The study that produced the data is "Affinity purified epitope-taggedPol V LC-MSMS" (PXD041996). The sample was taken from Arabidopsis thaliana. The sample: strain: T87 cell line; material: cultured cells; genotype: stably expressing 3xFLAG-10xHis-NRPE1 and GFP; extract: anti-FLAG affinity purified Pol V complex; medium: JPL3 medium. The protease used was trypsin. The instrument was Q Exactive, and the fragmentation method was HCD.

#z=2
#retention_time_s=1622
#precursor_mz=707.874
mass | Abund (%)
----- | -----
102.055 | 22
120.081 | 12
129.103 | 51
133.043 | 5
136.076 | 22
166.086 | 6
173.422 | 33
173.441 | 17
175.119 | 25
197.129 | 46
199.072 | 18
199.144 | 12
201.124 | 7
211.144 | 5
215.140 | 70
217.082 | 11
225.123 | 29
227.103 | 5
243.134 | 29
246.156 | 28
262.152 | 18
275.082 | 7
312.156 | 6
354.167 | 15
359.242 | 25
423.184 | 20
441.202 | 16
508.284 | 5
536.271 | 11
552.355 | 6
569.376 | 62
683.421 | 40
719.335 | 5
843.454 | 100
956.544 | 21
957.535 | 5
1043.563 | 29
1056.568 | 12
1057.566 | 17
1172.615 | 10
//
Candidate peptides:
  ELESLC(+57.02)NPIIAR, probability 0.99
PTMs: carbamidomethylation on C6 | Cleavages seen: 9 of 11
Marked peaks: a1 = 102.055, imm. C(cam) = 133.043, y1 = 175.119, internal ES-18 = 199.072, internal SL = 201.124, internal PI = 211.144, a2 = 215.140, internal ES = 217.082, b2-18 = 225.123, b2 = 243.134, y2 = 246.156, internal C(+57.02)N = 275.082, b3-18 = 354.167, y3 = 359.242, b4-18 = 441.202, y5-17 = 552.355, y5 = 569.376, y6 = 683.421, y7 = 843.454, y8 = 956.544, y9 = 1043.563, y10 = 1172.615